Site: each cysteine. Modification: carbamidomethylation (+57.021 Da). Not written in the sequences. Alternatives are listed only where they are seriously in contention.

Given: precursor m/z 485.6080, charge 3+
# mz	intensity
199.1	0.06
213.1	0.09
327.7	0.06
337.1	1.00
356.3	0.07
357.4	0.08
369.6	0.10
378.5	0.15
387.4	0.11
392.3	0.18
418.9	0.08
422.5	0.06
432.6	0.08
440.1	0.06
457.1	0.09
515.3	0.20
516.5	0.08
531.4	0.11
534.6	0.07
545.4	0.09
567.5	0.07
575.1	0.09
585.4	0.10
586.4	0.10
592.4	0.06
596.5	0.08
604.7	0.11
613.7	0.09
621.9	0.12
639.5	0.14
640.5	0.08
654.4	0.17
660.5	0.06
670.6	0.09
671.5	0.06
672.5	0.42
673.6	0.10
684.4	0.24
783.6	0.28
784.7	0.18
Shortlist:
#1 IVREEGVPTLWR | 0.99
Theoretical neutral mass: 1453.8041 Da; Mass error: -1.4 ppm; Share of listed intensity explained: 51%; Bonds covered: 3 of 11
Ion assignments:
  337.1 y5++
  672.5 y5+
  783.6 b7+
  684.4 b6+
  392.3 b7++
  784.7 b7+ isotope
  654.4 y5-H2O+
  621.9 y10++
  673.6 y5+ isotope
  213.1 b2+

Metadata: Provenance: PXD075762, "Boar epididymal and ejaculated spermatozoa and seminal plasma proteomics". The sample originates from Sus scrofa domesticus. Sample details: strain: Pietrain; material: epididymal spermatozoa; health: mature fertile; fraction: gel band 18; extract: SDS extraction, SDS-PAGE in-gel tryptic digest. enzyme=trypsin. The instrument was LTQ Orbitrap Velos, and the fragmentation method was CID. The fragment scans are low resolution (about ±0.5 m/z).